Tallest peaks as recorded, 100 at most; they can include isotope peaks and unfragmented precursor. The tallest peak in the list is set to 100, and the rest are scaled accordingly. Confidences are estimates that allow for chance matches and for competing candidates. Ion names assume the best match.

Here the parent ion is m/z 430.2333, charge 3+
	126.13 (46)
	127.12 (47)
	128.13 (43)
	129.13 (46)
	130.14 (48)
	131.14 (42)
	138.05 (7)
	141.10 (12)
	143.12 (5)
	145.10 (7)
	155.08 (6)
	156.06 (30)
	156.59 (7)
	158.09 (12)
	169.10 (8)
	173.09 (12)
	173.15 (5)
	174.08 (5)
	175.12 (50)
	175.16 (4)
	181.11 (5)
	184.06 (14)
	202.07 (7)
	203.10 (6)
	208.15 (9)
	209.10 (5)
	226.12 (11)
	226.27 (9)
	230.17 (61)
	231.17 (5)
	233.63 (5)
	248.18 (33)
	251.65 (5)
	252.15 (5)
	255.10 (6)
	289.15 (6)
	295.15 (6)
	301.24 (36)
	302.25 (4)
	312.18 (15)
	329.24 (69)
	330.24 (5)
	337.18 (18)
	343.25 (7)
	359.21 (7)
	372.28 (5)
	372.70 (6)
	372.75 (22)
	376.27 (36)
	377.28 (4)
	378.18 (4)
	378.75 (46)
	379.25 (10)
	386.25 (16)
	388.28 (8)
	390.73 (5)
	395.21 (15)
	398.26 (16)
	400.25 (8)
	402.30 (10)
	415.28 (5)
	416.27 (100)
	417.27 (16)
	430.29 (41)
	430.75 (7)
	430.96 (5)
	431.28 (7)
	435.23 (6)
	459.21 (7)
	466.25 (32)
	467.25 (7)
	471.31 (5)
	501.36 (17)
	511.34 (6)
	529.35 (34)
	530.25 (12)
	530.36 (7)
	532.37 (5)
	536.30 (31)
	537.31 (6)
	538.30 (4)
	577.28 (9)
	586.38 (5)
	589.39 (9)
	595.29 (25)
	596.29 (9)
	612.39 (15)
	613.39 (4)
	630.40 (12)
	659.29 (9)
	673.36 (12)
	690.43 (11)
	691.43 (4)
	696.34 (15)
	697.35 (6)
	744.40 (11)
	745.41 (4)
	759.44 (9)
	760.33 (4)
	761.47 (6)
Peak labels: [(175.12, "y1 +R"), (312.18, "y2 +H"), (156.59, "y2^2"), (459.21, "y3 +M(ox)"), (530.25, "y4 +A"), (659.29, "y5 +E"), (329.24, "b1 +(tmt)-V"), (416.27, "b2 +S"), (529.35, "b3 +I"), (630.40, "b4 +T"), (759.44, "b5 +E"), (158.09, "y1-17"), (295.15, "y2-17"), (395.21, "y3-64"), (466.25, "y4-64"), (595.29, "y5-64"), (696.34, "y6-64"), (398.26, "b2-18"), (511.34, "b3-18"), (612.39, "b4-18"), (301.24, "a1"), (501.36, "a3"), (230.17, "whole tag"), (126.13, "reporter ion"), (127.12, "reporter ion"), (128.13, "reporter ion"), (129.13, "reporter ion"), (130.14, "reporter ion"), (131.14, "reporter ion"), (231.17, "whole tag iso1"), (302.25, "a1 iso1"), (330.24, "b1 iso1"), (417.27, "b2 iso1"), (530.36, "b3 iso1"), (596.29, "y5-64 iso1"), (613.39, "b4-18 iso1")]
Best candidate: (tmt)-VSITEAM(ox)HR, confident
Modified residues: a TMT 6/10/11-plex tag on the N-terminus and oxidation on M7
Calculated mass: 1287.6808 Da
Precursor mass error: -2.1 ppm
Intensity explained: 58%
Cleavages seen: 8 of 8
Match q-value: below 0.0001
From protein: Plectin (PLEC, Q15149)
Observed mass: 1287.678 Da
Order taken from the database: none

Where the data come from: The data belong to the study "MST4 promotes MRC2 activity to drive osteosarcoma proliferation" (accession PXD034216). The biological source of the sample is Homo sapiens. Conditions of this sample: strain: SaOS-2; material: osteosarcoma cells; tmt mix: MST4 overexpression and empty vector control, three replicates each. The digesting enzyme was trypsin. Which instrument and fragmentation? Orbitrap Fusion and HCD.